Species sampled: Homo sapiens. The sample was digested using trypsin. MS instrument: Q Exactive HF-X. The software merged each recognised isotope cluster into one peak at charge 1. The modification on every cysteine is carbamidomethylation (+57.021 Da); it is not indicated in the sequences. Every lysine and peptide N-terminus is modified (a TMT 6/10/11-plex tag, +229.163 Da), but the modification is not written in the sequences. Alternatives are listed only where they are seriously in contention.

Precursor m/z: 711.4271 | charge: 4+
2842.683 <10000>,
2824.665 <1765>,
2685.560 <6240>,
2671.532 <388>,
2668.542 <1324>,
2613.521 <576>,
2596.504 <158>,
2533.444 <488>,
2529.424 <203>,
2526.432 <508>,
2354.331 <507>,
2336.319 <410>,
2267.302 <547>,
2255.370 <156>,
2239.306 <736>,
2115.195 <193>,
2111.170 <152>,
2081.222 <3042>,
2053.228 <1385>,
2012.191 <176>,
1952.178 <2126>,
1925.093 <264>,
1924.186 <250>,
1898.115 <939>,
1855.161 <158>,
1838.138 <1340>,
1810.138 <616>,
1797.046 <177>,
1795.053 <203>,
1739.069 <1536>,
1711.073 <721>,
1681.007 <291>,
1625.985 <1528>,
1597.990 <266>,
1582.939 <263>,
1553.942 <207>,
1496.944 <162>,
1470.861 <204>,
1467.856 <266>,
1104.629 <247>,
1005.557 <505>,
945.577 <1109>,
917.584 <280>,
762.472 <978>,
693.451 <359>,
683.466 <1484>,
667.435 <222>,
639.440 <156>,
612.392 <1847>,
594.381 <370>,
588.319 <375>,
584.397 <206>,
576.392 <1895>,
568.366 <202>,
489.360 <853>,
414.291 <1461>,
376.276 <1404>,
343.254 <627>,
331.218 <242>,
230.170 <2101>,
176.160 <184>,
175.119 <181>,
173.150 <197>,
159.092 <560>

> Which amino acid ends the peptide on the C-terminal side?
Lysine, K.

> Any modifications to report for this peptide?
Modifications to report: none.

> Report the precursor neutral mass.
Neutral mass = 4 × (m/z − 1.00728) = 2841.679 Da.

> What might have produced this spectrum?
* TQEKPPKELVNEWSLK [near certain]

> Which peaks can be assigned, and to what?
| m/z | ion |
|---|---|
| 159.09 | Imm-W |
| 230.17 | whole tag |
| 331.22 | b1 |
| 376.28 | y1 |
| 489.36 | y2 |
| 576.39 | y3 |
| 588.32 | b3 |
| 762.47 | y4 |
| 917.58 | a4 |
| 945.58 | b4 |
| 1005.56 | y6 |
| 1104.63 | y7 |
| 1496.94 | b7 |
| 1597.99 | a8 |
| 1625.99 | b8 |
| 1711.07 | a9 |
| 1739.07 | b9 |
| 1810.14 | a10 |
| 1838.14 | b10 |
| 1898.12 | y12 |
| 1924.19 | a11 |
| 1952.18 | b11 |
| 2053.23 | a12 |
| 2081.22 | b12 |
| 2239.31 | a13 |
| 2255.37 | y13 |
| 2267.30 | b13 |
| 2336.32 | b14-18 |
| 2354.33 | b14 |
| 2842.68 | precursor |

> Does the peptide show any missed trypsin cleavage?
1 skipped, after K7.

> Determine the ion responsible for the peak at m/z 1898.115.
The signal at m/z 1898.115 is annotated y12: the last 12 residues (PPKELVNEWSLK), charge 1+.